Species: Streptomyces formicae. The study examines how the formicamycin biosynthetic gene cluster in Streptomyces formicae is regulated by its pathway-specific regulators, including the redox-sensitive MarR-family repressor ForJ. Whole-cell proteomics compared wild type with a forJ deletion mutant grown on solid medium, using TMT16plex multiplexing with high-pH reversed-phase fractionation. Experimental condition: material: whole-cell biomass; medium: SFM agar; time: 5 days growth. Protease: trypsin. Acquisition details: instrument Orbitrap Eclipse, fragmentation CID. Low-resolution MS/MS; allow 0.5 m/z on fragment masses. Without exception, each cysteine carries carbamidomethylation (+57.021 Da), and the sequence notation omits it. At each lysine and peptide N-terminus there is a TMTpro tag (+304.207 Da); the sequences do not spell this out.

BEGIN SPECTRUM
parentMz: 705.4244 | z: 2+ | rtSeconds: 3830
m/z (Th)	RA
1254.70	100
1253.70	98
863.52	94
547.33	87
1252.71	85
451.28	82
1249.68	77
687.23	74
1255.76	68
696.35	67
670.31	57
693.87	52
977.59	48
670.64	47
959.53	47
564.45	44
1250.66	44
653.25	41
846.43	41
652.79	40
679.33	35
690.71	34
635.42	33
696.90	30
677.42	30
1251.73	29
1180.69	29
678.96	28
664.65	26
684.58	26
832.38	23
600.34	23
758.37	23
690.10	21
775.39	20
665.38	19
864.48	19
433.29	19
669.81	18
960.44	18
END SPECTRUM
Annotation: {"451.28": "y1 +K", "564.45": "y2 +L", "635.42": "y3 +A", "863.52": "y5 +PM", "977.59": "y6 +N", "433.29": "b2 +GA", "547.33": "b3 +N", "775.39": "b5 +PM", "846.43": "b6 +A", "959.53": "b7 +L", "758.37": "b5-NH3", "696.35": "p-H2O++", "864.48": "y5 isotope", "960.44": "b7 isotope"}
Sequence: GANPMALK
Chance of being right: 0.99
Mods: only the fixed ones | Chemical formula: C50[13C]14H110N12[15N]4O16S | Mass error: -1.1 ppm | Intensity explained: 36% | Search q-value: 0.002 | Neutral mass: 1408.834 Da